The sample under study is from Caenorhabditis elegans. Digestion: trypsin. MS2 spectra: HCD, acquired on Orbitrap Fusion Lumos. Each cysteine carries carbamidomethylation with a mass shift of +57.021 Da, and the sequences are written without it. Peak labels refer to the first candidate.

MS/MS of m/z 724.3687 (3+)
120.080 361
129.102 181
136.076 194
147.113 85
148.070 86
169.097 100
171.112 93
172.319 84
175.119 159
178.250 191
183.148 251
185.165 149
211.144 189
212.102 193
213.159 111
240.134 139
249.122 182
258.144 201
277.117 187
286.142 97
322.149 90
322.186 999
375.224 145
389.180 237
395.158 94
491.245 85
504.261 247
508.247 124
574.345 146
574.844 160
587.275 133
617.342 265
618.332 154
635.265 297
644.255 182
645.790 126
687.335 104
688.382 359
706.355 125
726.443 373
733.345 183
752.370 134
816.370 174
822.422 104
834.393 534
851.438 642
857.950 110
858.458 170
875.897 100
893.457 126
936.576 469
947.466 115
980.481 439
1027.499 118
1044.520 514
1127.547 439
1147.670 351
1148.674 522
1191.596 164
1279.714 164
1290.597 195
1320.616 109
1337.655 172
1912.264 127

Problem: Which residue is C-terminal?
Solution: K (lysine).

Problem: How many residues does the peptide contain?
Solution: Length: 18 residues.

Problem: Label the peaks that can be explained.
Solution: 147.113 y1, 375.224 y3, 504.261 y4, 617.342 y5, 688.382 y6, 851.438 y7, 980.481 y8, 1127.547 y9, 258.144 b2, 733.345 b6, 834.393 b7, 1044.520 b9, 1191.596 b10, 1320.616 b11, 129.102 y1-H2O, 240.134 b2-H2O, 587.275 b5-NH3, 816.370 b7-H2O, 1027.499 b9-NH3, 120.080 imm F, 136.076 imm Y

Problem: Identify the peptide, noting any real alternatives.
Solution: KEFAQETPLFEYALEVEK
Certainty: 99%

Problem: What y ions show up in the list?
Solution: y1, y3, y4, y5, y6, y7, y8 and y9.

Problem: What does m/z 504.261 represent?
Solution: m/z 504.261, ion y4, the last 4 residues (EVEK), charge 1+.